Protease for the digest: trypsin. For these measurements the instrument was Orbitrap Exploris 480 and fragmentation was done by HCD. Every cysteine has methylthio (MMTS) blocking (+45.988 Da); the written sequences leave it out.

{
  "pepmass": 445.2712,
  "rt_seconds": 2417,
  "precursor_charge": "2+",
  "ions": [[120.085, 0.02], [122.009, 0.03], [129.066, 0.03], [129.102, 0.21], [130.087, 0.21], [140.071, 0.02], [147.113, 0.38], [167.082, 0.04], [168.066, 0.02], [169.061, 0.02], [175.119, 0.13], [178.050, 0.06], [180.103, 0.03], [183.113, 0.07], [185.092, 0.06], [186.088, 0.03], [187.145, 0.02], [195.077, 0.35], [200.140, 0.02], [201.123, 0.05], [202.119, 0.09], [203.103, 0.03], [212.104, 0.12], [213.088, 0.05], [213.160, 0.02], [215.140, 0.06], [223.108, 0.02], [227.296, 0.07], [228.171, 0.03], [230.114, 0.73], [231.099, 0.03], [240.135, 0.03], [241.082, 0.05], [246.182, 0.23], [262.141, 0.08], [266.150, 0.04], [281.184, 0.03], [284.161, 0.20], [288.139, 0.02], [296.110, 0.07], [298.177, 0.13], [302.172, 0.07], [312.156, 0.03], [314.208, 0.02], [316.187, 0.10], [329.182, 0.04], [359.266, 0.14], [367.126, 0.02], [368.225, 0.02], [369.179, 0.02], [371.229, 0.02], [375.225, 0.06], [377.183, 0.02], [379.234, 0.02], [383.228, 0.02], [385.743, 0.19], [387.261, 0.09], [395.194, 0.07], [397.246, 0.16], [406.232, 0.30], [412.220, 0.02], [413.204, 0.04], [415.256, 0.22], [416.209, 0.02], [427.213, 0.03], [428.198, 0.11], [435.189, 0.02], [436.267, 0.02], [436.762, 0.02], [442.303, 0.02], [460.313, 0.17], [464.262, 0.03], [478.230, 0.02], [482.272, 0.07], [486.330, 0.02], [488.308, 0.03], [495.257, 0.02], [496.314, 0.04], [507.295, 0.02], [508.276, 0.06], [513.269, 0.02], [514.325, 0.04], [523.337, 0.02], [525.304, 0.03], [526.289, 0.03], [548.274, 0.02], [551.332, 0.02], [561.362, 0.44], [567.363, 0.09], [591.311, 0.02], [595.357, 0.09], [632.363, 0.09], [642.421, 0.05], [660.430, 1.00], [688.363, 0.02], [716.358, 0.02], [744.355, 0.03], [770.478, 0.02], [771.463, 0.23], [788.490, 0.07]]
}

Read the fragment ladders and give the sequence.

The uncharged mass of the precursor at m/z 445.2712 (2+) is 888.528 Da.

The y ladder begins at 19.018 (water plus a proton) and is read from the C-terminus:
y1 147.113: +128.095 = K
y2 246.182: +99.069 = V
y3 359.266: +113.084 = L/I
y4 460.313: +101.047 = T
y5 561.362: +101.049 = T
y6 660.430: +99.068 = V
y7 788.490: +128.060 = Q
Final y -> MH+: 101.05 = T

b ions in order from the N-terminus, measured from a proton (1.007):
b2 230.114: +229.107 = perhaps Q + T (order unknown)
b3 329.182: +99.068 = V

Match = TQVTTLVK, mass (calc.) = 888.528 Da. The ladders do not distinguish L from I.

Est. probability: 99%
What each peak is: 147.113 -> y1, 246.182 -> y2, 359.266 -> y3, 460.313 -> y4, 561.362 -> y5, 281.184 -> y5^2, 660.430 -> y6, 788.490 -> y7, 230.114 -> b2, 329.182 -> b3, 129.102 -> y1-18, 130.087 -> y1-17, 228.171 -> y2-18, 442.303 -> y4-18, 642.421 -> y6-18, 770.478 -> y7-18, 771.463 -> y7-17, 385.743 -> y7-18^2, 212.104 -> b2-18, 213.088 -> b2-17, 312.156 -> b3-17, 412.220 -> b4-18, 413.204 -> b4-17, 513.269 -> b5-18, 202.119 -> a2, 436.267 -> prec-18^2, 436.762 -> prec-17^2, 183.113 -> internal VT-18, 185.092 -> internal TT-18, 187.145 -> internal TL-28, 201.123 -> internal VT, 203.103 -> internal TT, 213.160 -> internal LV, 215.140 -> internal TL, 284.161 -> internal VTT-18, 298.177 -> internal TTL-18, 302.172 -> internal VTT, 314.208 -> internal TLV, 316.187 -> internal TTL, 415.256 -> internal VTTL